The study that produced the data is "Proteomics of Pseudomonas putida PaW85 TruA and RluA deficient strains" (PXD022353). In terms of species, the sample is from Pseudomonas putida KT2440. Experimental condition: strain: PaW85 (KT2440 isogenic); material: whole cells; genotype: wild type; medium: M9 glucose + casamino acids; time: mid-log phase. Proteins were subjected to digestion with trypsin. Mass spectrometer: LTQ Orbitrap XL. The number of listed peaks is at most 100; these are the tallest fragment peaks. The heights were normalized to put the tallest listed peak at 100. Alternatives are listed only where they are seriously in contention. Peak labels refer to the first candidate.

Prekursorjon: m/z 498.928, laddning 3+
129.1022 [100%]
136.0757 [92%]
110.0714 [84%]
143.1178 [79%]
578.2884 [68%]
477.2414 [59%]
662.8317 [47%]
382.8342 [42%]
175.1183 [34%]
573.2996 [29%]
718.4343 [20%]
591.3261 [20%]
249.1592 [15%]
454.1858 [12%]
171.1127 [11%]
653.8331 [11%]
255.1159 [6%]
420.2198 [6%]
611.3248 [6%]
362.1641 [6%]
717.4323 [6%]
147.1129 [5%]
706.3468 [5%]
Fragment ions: [(175.12, "y1 +R"), (420.22, "y4 +SAS"), (477.24, "y5 +G"), (578.29, "y6 +T"), (706.35, "y7 +Q"), (662.83, "y12^2"), (171.11, "b2 +GL"), (591.33, "b5 +TRY"), (653.83, "y12-H2O^2"), (143.12, "a2"), (136.08, "immonium Y")]
Potential peptides:
  GLTRYPTQTGSASR: 99%
Modifications: none; Bond coverage: 7 of 13; Order taken from the database: G1-L2, T3-Y5, P6-T7, S11-S13